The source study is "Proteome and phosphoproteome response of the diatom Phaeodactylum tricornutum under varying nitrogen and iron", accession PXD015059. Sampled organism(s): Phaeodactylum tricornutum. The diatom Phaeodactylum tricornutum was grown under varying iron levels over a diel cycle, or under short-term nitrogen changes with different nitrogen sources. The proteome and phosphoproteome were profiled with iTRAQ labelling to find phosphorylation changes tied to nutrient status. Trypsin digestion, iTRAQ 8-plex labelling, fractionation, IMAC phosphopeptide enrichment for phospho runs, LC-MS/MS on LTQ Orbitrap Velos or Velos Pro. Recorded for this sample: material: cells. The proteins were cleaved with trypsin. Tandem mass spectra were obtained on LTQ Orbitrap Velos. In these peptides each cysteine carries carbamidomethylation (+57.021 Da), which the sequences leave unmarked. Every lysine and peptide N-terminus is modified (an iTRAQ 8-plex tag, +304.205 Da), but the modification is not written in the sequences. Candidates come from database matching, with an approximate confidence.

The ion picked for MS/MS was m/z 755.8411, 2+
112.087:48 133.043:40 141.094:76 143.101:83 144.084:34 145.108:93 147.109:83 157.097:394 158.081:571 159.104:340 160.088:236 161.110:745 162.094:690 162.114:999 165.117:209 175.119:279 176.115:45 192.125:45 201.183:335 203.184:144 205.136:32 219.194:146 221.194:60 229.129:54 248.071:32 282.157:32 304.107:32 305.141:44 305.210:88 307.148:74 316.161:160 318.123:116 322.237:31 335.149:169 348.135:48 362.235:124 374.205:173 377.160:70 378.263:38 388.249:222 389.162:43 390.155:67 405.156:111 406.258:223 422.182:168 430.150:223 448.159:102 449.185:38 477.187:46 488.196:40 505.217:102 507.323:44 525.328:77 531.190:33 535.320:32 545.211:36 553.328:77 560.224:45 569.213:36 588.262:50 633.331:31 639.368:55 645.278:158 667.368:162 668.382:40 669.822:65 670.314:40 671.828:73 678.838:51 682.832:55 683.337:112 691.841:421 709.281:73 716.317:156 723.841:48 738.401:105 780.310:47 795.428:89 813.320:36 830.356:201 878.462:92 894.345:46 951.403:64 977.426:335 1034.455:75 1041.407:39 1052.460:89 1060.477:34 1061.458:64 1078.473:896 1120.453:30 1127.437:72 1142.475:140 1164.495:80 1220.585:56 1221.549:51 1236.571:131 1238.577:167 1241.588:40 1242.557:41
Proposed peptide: TFNAGM(ox)M(ox)SCR (very likely)
PTMs: oxidation on M6 and oxidation on M7 | Formula: C53[13C]7H99N18[15N]O20S3 | Calculated mass: 1509.6681 Da | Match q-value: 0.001 | Protein: oligopeptidase A (PHATRDRAFT_8670, B7FPG9) | Position in protein: 578-587 | Measured neutral mass: 1509.668 Da
Identified fragments: immonium R-NH3 at 112.087, immonium C(cam) at 133.043, y1 at 175.119, whole tag at 305.210, y2-NH3 at 318.123, y2 at 335.149, a1 at 378.263, y3-NH3 at 405.156, b1 at 406.258, y3 at 422.182, y4-CH4SO at 505.217, a2 at 525.328, b2-H2O at 535.320, b2 at 553.328, y4 at 569.213, a3 at 639.368, b3 at 667.368, precursor-CH4SO^2+ at 723.841, b4 at 738.401, y7-CH4SO at 780.310, b5 at 795.428, b6-CH4SO at 878.462